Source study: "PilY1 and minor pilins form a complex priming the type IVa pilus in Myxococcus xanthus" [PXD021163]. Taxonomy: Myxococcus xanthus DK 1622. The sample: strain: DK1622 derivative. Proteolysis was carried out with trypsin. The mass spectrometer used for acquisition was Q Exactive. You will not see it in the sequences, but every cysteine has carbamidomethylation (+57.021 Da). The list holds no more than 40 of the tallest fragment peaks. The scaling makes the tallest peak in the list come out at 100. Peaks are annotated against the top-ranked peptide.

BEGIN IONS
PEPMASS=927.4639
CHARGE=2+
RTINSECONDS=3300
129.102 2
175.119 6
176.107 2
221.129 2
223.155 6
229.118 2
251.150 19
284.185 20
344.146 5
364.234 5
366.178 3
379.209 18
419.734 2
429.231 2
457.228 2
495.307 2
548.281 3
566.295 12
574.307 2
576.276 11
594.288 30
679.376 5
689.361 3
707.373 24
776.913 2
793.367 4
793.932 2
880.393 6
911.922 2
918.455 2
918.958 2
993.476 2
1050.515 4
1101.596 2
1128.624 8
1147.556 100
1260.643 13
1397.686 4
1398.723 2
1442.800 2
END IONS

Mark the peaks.
175.119 y1, 223.155 internal IH-CO, 229.118 b2, 251.150 internal IH, 344.146 b3, 364.234 internal IHL, 366.178 internal DIH, 379.209 y3, 429.231 a4, 457.228 b4, 566.295 a5, 576.276 b5-H2O, 594.288 b5, 679.376 a6, 689.361 b6-H2O, 707.373 b6, 793.367 y7, 880.393 y8, 918.455 parent-H2O²⁺, 918.958 parent-NH3²⁺, 993.476 y9, 1050.515 y10, 1147.556 y11, 1260.643 y12, 1397.686 y13

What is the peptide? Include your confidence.
EVDIHLPGLSPAMDGFR
How sure: confident, 99%